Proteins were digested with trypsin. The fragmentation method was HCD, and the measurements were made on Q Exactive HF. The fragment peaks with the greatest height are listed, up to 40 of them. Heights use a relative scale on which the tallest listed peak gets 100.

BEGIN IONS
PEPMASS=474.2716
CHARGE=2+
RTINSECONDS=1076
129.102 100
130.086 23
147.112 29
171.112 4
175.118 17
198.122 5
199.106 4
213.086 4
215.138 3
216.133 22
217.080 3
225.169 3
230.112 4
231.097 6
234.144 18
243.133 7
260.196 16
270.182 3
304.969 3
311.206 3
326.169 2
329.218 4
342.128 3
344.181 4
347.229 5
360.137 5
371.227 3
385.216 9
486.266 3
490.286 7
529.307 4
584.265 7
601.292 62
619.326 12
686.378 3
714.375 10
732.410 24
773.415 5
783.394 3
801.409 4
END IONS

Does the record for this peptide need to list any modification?
Nope.

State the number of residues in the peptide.
Its length is 8 residues.

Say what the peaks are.
129.102 -> y_1-18, 147.112 -> y_1, 732.410 -> y_6, 130.086 -> y_1-17, 216.133 -> b_2, 260.196 -> y_2, 619.326 -> y_5, 490.286 -> y_4, 198.122 -> b_2-18, 360.137 -> int(ETE), 329.218 -> b_3, 344.181 -> int(IET), 199.106 -> b_2-17, 311.206 -> b_3-18, 371.227 -> y_3-18, 342.128 -> int(ETE-18), 326.169 -> int(IET-18)

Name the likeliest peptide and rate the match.
SKIETELK (almost certain, 99%)
Likely also present: RIDTDLSK, charge 2, m/z 474.26; its peaks: 234.144 -> y_2, 347.229 -> y_3, 385.216 -> b_3, 486.266 -> b_4, 601.292 -> b_5, 714.375 -> b_6, 801.409 -> b_7